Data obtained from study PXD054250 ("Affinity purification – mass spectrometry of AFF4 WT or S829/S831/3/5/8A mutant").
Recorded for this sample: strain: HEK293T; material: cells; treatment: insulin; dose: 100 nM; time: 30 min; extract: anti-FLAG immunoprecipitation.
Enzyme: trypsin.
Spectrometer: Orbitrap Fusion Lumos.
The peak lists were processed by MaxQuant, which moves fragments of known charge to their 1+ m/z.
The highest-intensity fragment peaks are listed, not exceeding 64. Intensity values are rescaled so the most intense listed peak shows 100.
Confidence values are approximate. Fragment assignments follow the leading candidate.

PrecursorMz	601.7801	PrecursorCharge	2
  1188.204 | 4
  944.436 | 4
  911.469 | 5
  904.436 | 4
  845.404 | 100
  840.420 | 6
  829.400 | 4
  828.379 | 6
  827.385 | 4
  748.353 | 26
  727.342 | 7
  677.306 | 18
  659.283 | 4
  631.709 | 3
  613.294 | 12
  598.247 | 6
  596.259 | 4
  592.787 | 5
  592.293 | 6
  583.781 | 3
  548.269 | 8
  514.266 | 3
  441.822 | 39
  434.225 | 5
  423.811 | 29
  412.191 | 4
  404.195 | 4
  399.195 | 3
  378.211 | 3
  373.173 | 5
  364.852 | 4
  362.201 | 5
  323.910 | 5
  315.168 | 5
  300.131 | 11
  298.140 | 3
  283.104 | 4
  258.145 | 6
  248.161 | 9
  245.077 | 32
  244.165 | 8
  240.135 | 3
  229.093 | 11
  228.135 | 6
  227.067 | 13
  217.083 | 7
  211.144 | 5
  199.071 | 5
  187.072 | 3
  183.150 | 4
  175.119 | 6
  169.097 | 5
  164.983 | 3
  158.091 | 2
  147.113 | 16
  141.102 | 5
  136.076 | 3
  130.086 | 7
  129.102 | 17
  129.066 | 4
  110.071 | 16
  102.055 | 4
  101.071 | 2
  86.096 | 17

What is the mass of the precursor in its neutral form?
Using (m/z − 1.00728) × 2, the mass is 1201.546 Da.

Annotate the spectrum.
86.096 [L/I immonium], 102.055 [a1], 129.102 [y1-H2O], 130.086 [y1-NH3], 141.102 [int. PA-CO], 147.113 [y1], 169.097 [int. PA], 183.150 [int. LP-CO], 187.072 [int. GE], 211.144 [int. LP], 217.083 [a2], 227.067 [b2-H2O], 245.077 [b2], 248.161 [y2], 298.140 [int. PAE], 434.225 [y4], 548.269 [y5], 598.247 [int. PAENGE], 677.306 [y6], 748.353 [y7], 827.385 [y8-H2O], 828.379 [y8-NH3], 845.404 [y8]

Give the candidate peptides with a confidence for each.
1. EDLPAENGETK (confidence 99%)

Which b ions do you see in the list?
b2.

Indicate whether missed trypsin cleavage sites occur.
No, none.

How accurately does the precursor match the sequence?
The computed m/z is 601.7804; the error is therefore -0.5 ppm.

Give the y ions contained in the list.
y1, y2, y4, y5, y6, y7 and y8.